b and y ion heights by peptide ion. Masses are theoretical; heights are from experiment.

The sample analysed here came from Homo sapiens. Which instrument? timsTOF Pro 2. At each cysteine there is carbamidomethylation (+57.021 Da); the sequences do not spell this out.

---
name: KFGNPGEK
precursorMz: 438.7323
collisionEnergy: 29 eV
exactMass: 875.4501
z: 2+
mz: [748.3624, 430.2296, 447.2350, 601.2940, 601.3093, 276.1554, 544.2725, 544.2878]
relInt: [100, 89, 68, 65, 63, 29, 24, 20]
annotation: ["y7+", "y4+", "b4+", "y6+", "b6+", "y2+", "y5+", "b5+"]

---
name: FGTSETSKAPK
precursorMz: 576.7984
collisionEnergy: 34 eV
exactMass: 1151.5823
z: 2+
mz: [631.3774, 760.4199, 244.1656, 847.4520, 623.2672, 306.1448, 315.2027, 530.3297, 1005.5211, 948.4996, 443.2976, 909.4312]
relInt: [100, 100, 98, 62, 57, 51, 49, 49, 48, 27, 11, 11]
annotation: ["y6+", "y7+", "y2+", "y8+", "b6+", "b3+", "y3+", "y5+", "y10+", "y9+", "y4+", "b9+"]

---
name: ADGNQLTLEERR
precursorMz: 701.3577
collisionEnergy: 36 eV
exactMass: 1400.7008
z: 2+
mz: [702.3893, 589.3052, 358.1357, 700.3260, 460.2627, 331.2201, 803.4370]
relInt: [100, 85, 73, 61, 46, 32, 30]
annotation: ["y5+", "y4+", "b4+", "b7+", "y3+", "y2+", "y6+"]

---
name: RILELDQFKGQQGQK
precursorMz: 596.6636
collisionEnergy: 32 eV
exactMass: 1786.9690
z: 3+
mz: [512.3191, 645.3315, 740.4301, 460.2514, 664.8697, 773.4265, 370.7187, 868.4887, 332.1928, 460.7511, 757.4097, 625.4032, 383.2765, 387.2169, 588.3100, 1015.5571, 1143.6521, 1163.5803, 920.4949]
relInt: [100, 57, 54, 36, 35, 31, 31, 28, 26, 23, 17, 16, 14, 14, 14, 8, 8, 7, 6]
annotation: ["b4+", "y6+", "b6+", "y4+", "b11++", "y7+", "b6++", "b7+", "y3+", "y8++", "b13++", "b5+", "b3+", "y7++", "y5+", "b8+", "b9+", "y10+", "y8+"]

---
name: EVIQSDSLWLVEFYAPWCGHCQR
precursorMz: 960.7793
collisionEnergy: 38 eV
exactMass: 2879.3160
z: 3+
mz: [550.7293, 1100.4513, 741.3137, 817.3192, 1270.0677, 805.8350, 586.2479, 1004.9509, 1061.4929, 1610.6627, 229.1183, 1171.4884, 1105.0089, 1209.5648, 1003.3985, 463.2082, 657.2886, 557.2930, 1206.0385, 1326.6097, 342.2024, 667.7795, 911.9113, 1058.5153, 872.4360, 1162.5225, 600.2671, 470.2609, 855.3692, 1171.5994, 672.3199, 1334.5518]
relInt: [100, 73, 61, 60, 57, 53, 48, 46, 41, 40, 39, 39, 38, 38, 29, 28, 27, 25, 25, 25, 22, 22, 22, 22, 20, 20, 19, 10, 10, 10, 9, 9]
annotation: ["y8++", "y8+", "y11++", "y6+", "y20++", "y12++", "y9++", "y15++", "y16++", "y12+", "b2+", "y9+", "y17++", "b20++", "y7+", "y3+", "y5+", "b5+", "y19++", "y21++", "b3+", "y10++", "y14++", "b9+", "b8+", "y18++", "y4+", "b4+", "y13++", "b10+", "b6+", "y10+"]

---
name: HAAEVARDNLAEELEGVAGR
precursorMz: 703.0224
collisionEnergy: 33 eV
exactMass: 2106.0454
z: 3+
mz: [701.3940, 539.2755, 639.3153, 425.7119, 985.5005, 764.8893, 280.1404, 459.2674, 703.8366, 949.9819, 959.4792, 508.2514, 588.3100, 209.1033, 402.2459, 368.1985, 914.4634, 303.1775, 574.7940, 964.4595, 1143.6005, 760.3786, 1030.5164, 830.4366, 849.9421, 579.2885, 1148.5807]
relInt: [100, 97, 94, 89, 84, 80, 75, 73, 72, 72, 72, 67, 67, 66, 61, 59, 56, 48, 48, 47, 47, 39, 39, 38, 36, 20, 16]
annotation: ["y7+", "b10++", "b12++", "b8++", "y19++", "y14++", "b3+", "y5+", "b13++", "y18++", "y9+", "b5+", "y6+", "b2+", "y4+", "b7++", "y17++", "y3+", "b11++", "b9+", "y11+", "b14++", "y10+", "y8+", "y16++", "b6+", "b11+"]

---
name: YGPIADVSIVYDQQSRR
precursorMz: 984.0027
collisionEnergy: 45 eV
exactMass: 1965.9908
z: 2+
mz: [674.3693, 716.3614, 952.4595, 1465.7394, 789.3962, 916.4775, 418.2521]
relInt: [100, 90, 60, 46, 44, 38, 19]
annotation: ["y5+", "b7+", "y7+", "y12+", "y6+", "b9+", "y3+"]

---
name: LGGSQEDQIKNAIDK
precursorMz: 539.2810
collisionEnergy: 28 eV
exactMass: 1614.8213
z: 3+
mz: [522.7878, 375.2238, 585.7911, 688.3988, 751.8759, 465.2744, 560.3038, 1173.6110, 694.8544, 262.1397, 587.3091, 1044.5684, 651.3384, 801.4828, 723.3652, 446.2609, 929.5414, 1241.6121]
relInt: [100, 92, 58, 56, 47, 39, 38, 36, 34, 32, 28, 28, 27, 24, 21, 19, 13, 7]
annotation: ["y9++", "y3+", "b11++", "y6+", "y14++", "y8++", "y5+", "y10+", "y12++", "y2+", "y10++", "y9+", "y11++", "y7+", "y13++", "y4+", "y8+", "b12+"]

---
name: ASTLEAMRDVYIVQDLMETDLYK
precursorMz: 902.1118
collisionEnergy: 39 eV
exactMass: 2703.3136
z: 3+
mz: [619.2977, 450.2126, 488.2318, 538.2872, 1012.5020, 899.4179, 537.7661, 1449.7406, 639.3348, 768.3774, 1237.5881, 628.2974, 975.4564, 1084.0242, 573.2878, 1350.6722, 1255.5875, 675.8397, 1074.5248, 725.3740, 423.2602, 677.8316, 1127.5289, 1467.7400, 846.9167, 1630.8033, 1354.6559, 310.1761, 502.2508]
relInt: [100, 98, 97, 71, 53, 46, 43, 43, 42, 41, 41, 40, 38, 38, 35, 35, 32, 26, 25, 21, 20, 20, 16, 16, 15, 15, 9, 7, 7]
annotation: ["b11++", "y7++", "b9++", "y4+", "y8+", "y7+", "b10++", "b13+", "y5+", "y6+", "b11+", "y10++", "b9+", "b19++", "b6+", "b12+", "y10+", "b12++", "b10+", "b13++", "y3+", "y11++", "y9+", "y12+", "b15++", "y13+", "y11+", "y2+", "b5+"]

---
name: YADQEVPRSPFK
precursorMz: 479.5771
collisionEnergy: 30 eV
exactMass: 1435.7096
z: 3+
mz: [731.4199, 544.2984, 366.2136, 391.2340, 601.8118, 350.1347, 830.4883, 959.5309, 1087.5895]
relInt: [100, 67, 45, 42, 32, 27, 24, 15, 12]
annotation: ["y6+", "y9++", "y6++", "y3+", "y10++", "b3+", "y7+", "y8+", "y9+"]